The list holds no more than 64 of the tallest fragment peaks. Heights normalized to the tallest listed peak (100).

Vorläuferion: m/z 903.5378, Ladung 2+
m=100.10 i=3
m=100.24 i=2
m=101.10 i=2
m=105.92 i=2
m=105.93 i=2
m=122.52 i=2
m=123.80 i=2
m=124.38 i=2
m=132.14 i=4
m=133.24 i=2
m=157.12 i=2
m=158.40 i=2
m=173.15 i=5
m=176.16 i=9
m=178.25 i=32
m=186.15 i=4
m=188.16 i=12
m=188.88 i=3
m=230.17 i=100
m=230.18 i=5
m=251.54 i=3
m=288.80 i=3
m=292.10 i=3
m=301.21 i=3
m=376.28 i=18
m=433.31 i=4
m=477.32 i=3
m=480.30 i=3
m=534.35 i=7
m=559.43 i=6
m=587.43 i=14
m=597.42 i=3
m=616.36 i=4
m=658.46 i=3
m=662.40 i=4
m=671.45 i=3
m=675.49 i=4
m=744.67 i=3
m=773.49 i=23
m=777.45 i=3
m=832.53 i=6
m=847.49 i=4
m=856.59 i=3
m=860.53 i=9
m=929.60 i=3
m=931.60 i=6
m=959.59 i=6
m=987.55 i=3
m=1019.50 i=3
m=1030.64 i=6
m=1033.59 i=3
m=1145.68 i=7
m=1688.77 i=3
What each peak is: 376.28 is y1, 477.32 is y2, 534.35 is y3, 662.40 is y4, 847.49 is y6, 1033.59 is y8, 587.43 is b1, 658.46 is b2, 773.49 is b3, 860.53 is b4, 959.59 is b5, 480.30 is b5++, 1030.64 is b6, 559.43 is a1, 832.53 is a4, 931.60 is a5, 230.17 is tag ion
Hits:
- (tmt)-K(tmt)ADSVANQGTK(tmt) | 99%
Modified residues: a TMT 6/10/11-plex tag on the N-terminus, a TMT 6/10/11-plex tag on K1 and a TMT 6/10/11-plex tag on K11
Chemical formula: C69[13C]12H139N18[15N]3O24
Precursor mass error: -0.3 ppm
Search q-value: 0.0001
Source protein: Ribosome-binding protein 1 (RRBP1, Q9P2E9)
Location: 549-559
Neutral mass: 1805.061 Da

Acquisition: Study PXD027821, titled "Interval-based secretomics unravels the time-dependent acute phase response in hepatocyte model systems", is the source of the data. The sample derives from Homo sapiens. The study measures time-resolved protein secretion of the hepatocyte cell lines HepG2 and HepaRG after acute-phase stimulation with IL1b or IL6, using short serum-free collection windows over several days. It also tests ADAM and matrix metalloprotease inhibitors, such as TAPI-0, for their effect on cell surface shedding. Samples were multiplexed with TMT labels. The sample: material: secretome (cell culture supernatant). Enzyme used for proteolysis: trypsin. Which instrument? Q Exactive.